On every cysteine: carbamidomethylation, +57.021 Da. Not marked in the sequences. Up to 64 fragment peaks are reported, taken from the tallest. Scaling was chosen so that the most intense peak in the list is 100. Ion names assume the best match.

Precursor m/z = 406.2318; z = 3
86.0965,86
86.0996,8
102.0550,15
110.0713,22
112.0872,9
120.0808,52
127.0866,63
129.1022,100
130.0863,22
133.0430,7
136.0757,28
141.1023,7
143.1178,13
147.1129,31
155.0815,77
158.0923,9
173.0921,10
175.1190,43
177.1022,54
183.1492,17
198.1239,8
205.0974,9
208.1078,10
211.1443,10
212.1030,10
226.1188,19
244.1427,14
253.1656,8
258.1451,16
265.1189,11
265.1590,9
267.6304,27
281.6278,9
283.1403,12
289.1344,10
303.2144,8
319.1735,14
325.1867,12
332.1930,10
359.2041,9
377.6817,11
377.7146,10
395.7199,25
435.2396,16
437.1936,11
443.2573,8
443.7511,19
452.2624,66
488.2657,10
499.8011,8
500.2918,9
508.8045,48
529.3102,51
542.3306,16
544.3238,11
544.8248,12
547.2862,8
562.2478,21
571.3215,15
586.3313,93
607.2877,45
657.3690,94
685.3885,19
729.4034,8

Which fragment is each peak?
175.12,y1
303.21,y2
395.72,y5^2+
452.26,y6^2+
508.80,y7^2+
544.32,y8^2+
158.09,y1-NH3
488.27,y3-NH3
443.26,y6-H2O^2+
443.75,y6-NH3^2+
499.80,y7-H2O^2+
500.29,y7-NH3^2+
102.06,a1
173.09,a2
86.10,immonium L/I
112.09,immonium R-NH3
544.82,y8^2+ 13C

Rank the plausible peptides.
EAIIREW(+15.99)KR
Reliability: 99%
Also possible: none in contention

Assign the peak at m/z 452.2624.
m/z 452.2624 represents y6^2+, namely the last 6 residues (IREWKR), charge 2+.

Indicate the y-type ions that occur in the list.
y1, y2, y5, y6, y7 and y8.